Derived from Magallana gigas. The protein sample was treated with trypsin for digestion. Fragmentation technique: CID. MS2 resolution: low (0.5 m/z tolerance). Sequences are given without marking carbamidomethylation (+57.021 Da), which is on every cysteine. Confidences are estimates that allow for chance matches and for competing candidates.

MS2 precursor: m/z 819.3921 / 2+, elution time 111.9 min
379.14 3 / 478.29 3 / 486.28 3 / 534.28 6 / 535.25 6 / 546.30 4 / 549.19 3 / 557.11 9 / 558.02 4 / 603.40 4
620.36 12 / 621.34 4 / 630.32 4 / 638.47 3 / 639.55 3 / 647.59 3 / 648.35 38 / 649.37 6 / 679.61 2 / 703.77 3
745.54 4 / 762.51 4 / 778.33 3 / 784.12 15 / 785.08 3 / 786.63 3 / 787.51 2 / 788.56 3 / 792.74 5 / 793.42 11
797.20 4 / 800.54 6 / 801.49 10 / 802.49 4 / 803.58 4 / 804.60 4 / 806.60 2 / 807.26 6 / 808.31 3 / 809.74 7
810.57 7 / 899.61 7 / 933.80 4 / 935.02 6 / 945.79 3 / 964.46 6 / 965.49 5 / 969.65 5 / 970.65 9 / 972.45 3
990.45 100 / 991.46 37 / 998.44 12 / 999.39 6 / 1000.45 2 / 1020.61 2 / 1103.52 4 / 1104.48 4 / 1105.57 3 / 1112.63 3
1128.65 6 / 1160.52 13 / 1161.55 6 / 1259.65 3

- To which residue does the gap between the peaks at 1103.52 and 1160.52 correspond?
  The spacing comes out at 57.00. That corresponds to glycine (G), residue mass 57.02.

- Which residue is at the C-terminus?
  R = arginine.

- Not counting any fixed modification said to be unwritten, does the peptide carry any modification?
  No, none.

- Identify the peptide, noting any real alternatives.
  ACFVGIPMDIGTSNR 99%

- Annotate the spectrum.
  379.14 -> b3 | 478.29 -> b4 | 534.28 -> y5 | 535.25 -> b5 | 620.36 -> a6 | 648.35 -> b6 | 649.37 -> b6 13C | 784.12 -> y14 2+ | 972.45 -> y9-H2O | 990.45 -> y9 | 1103.52 -> y10 | 1104.48 -> b10 | 1105.57 -> b10 13C | 1160.52 -> y11 | 1259.65 -> y12

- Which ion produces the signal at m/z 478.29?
  What appears at m/z 478.29 is b4, namely the first 4 residues (ACFV), charge 1+.